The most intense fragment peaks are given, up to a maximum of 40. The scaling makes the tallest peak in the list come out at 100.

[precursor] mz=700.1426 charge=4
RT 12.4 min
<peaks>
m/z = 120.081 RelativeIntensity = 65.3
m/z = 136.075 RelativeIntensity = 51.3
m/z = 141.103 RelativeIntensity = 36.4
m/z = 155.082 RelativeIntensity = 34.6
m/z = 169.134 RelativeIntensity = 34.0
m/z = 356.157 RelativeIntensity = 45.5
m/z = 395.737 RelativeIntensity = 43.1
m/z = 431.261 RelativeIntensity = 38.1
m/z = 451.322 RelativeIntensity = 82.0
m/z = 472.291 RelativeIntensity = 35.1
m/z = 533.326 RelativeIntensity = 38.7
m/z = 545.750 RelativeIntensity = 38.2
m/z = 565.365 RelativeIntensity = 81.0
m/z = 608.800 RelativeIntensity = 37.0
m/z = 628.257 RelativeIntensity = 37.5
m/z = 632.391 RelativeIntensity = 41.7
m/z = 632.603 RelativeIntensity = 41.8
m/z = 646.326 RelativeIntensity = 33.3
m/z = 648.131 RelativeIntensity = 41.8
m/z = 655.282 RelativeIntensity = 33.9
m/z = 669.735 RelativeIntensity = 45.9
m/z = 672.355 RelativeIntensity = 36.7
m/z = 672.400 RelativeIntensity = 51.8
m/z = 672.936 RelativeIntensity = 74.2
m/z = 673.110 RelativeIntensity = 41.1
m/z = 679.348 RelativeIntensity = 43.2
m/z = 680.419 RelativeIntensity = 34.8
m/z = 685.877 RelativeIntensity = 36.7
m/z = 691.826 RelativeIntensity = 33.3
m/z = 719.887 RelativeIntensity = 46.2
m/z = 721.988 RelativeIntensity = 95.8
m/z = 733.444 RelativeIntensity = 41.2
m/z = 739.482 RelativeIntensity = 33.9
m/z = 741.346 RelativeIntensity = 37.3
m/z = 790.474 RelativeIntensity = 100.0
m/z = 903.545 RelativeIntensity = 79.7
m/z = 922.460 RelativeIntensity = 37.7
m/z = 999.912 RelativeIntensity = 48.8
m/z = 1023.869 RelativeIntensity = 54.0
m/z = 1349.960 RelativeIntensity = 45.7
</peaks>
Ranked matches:
- [TMTpro]-LDVTLGPVPEIGGSEAPAPQNK[TMTpro] - 0.90
Modified residues: a TMTpro tag on the N-terminus and a TMTpro tag on K22; Calculated monoisotopic mass: 2796.5519 Da; Precursor mass error: -3.8 ppm; Explained intensity: 29%; Backbone bonds with an ion: 8 of 21; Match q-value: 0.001; Protein match: Probable rRNA-processing protein EBP2 (EBNA1BP2, Q99848); Protein's organism: Homo sapiens; Precursor neutral mass: 2796.541 Da; Order not fixed by the main ion series: L1-D2, L5-G6, P7-P17, P19-Q20
Fragment assignments: y4^2+ 395.737; y5^2+ 431.261; y1 451.322; b2 533.326; y2 565.365; b3 632.391; b4 733.444; y4 790.474; b6 903.545

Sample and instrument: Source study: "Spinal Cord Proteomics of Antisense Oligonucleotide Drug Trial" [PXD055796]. The biological material was derived from Homo sapiens. Urea lysis, LysC/trypsin digestion, HLB desalting, TMT labelling with a pooled internal standard per batch, high-pH reversed-phase offline fractionation, nano C18 180-min gradient, data-dependent HCD MS/MS on Orbitrap Astral. Sample conditions: run type: fraction series; material: spinal cord tissue; extract: high-pH reversed-phase peptide fraction; fraction: 87. Proteolytic enzyme: trypsin. The instrument in this experiment was Orbitrap Astral; ions were fragmented by HCD.